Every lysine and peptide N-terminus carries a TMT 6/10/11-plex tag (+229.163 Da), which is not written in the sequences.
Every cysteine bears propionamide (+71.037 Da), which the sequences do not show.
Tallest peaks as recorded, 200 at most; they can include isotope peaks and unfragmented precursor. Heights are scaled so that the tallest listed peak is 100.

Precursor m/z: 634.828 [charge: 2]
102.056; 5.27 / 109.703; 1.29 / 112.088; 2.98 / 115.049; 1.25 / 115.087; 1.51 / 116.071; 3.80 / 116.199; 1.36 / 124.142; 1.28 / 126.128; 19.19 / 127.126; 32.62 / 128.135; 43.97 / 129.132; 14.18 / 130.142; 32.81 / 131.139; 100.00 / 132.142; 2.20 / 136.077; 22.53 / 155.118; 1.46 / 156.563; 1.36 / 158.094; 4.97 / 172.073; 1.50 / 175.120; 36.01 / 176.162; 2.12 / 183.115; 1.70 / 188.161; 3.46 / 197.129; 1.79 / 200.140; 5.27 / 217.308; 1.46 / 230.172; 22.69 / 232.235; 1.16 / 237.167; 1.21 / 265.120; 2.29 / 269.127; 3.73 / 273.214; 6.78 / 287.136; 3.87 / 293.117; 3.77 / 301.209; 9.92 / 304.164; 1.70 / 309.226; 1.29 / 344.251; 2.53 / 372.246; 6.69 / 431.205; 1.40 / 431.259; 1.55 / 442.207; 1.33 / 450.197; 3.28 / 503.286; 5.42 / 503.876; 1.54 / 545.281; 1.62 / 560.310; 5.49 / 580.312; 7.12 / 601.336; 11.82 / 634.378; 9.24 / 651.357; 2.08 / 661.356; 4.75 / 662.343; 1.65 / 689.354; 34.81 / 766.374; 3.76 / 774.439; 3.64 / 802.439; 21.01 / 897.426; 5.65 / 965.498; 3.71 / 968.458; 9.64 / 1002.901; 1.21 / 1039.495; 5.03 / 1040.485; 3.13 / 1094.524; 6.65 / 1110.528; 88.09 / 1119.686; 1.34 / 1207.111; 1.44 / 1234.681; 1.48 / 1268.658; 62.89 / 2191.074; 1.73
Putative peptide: AAMGELYER
Match confidence: 0.99
Other contenders: none
Mods: only the fixed ones; Molecular formula: C52[13C]4H90N13[15N]O17S; Calculated mass: 1267.6434 Da; Share of listed intensity explained: 75%; Cleavages seen: 8 of 8; Protein's organism: Mus musculus; Observed mass: 1267.641 Da; Residues whose order the peaks leave open: none
Fragment ions:
102.056  imm. E
112.088  imm. R-NH3
126.128  reporter
127.126  reporter
128.135  reporter
129.132  reporter
130.142  reporter
131.139  reporter
132.142  reporter iso1
136.077  imm. Y
158.094  y1-NH3
175.120  y1
230.172  tag ion
265.120  internal YE-CO
273.214  a1
287.136  y2-NH3
293.117  internal YE
301.209  b1
304.164  y2
344.251  a2
372.246  b2
450.197  y3-NH3
503.286  b3
560.310  b4
580.312  y4
661.356  a5
689.354  b5
766.374  y6
774.439  a6
802.439  b6
897.426  y7
965.498  b7
968.458  y8
1268.658  parent

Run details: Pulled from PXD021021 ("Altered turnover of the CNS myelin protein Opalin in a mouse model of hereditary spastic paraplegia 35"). Derived from Mus musculus. Proteolytic enzyme: trypsin. Spectrometer: LTQ Orbitrap Velos. The peak lists were processed by MaxQuant, which moves fragments of known charge to their 1+ m/z.